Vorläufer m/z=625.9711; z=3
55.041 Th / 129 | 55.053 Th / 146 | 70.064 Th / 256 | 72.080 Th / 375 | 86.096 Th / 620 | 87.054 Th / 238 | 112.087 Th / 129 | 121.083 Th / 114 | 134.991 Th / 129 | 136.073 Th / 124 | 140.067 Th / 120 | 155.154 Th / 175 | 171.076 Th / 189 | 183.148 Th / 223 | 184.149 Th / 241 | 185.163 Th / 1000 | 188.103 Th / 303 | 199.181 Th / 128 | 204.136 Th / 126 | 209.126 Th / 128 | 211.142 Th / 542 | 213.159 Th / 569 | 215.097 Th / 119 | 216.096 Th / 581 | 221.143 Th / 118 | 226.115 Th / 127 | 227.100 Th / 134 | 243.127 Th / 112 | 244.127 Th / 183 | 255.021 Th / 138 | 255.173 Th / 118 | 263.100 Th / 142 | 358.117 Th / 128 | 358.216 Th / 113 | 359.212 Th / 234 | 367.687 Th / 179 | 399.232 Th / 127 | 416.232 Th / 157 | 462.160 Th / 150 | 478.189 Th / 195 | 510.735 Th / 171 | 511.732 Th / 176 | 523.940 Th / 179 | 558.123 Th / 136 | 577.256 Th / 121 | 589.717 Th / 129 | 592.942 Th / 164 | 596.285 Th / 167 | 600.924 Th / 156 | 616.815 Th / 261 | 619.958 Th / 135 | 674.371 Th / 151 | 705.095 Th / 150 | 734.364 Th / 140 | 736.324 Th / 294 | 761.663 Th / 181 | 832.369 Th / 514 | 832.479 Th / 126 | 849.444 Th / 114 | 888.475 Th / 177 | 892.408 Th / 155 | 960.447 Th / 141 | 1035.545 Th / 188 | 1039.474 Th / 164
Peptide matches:
  VISEDKDEPEWMLER | 60%
Observed mass: 1874.891 Da
Assigned peaks: 70.064 imm P | 72.080 imm V | 86.096 imm L/I | 112.087 imm R-NH3 | 185.163 a2 | 209.126 y3++ | 213.159 b2 | 367.687 y5++ | 399.232 y3-H2O | 592.942 y14+++ | 619.958 p-H2O+++ | 734.364 y5 | 832.369 y13++ | 960.447 y7

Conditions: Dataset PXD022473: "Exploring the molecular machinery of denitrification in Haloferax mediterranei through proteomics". Sampled organism(s): Haloferax mediterranei ATCC 33500. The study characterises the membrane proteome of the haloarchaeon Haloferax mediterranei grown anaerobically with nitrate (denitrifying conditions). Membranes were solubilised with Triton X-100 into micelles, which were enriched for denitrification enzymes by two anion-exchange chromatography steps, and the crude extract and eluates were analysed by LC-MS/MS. Sample conditions: strain: R-4 (ATCC 33500); material: membrane fraction (detergent micelles); genotype: wild type; treatment: anaerobic with 50 mM nitrate (denitrifying); time: 6 days anaerobic incubation; medium: 20% salt water with 0.5% yeast extract; extract: Triton X-100 solubilised membrane proteins; method: reversed-phase peptide LC, positive ESI QTOF, Auto MS/MS. Protein cleavage by trypsin. For these spectra the fragmentation method was CID.